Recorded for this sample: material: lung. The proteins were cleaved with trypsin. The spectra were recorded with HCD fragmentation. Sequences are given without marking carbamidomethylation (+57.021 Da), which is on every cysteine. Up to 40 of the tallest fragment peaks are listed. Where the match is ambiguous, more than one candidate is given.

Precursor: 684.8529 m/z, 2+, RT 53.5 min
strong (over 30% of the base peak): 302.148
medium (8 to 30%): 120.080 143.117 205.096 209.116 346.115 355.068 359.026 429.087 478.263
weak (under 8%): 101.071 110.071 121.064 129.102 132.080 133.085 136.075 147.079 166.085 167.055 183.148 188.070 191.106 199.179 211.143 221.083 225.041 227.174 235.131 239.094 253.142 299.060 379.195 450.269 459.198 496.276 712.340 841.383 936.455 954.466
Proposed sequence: EPIGVCGQIIPW
Match confidence: fairly confident, 90%
Other candidates: nothing close
Precursor mass error: +0.4 ppm | Matched intensity: 53% | Bonds covered: 5 of 11
Fragment matches:
m/z 205.096: y1
m/z 302.148: y2
m/z 496.276: b5
m/z 841.383: b8
m/z 954.466: b9
m/z 379.195: b4-H2O
m/z 478.263: b5-H2O
m/z 936.455: b9-H2O
m/z 183.148: int. PI-CO
m/z 199.179: int. II-CO
m/z 211.143: int. PI
m/z 227.174: int. II
m/z 346.115: int. CGQ
m/z 459.198: int. CGQI
m/z 101.071: imm Q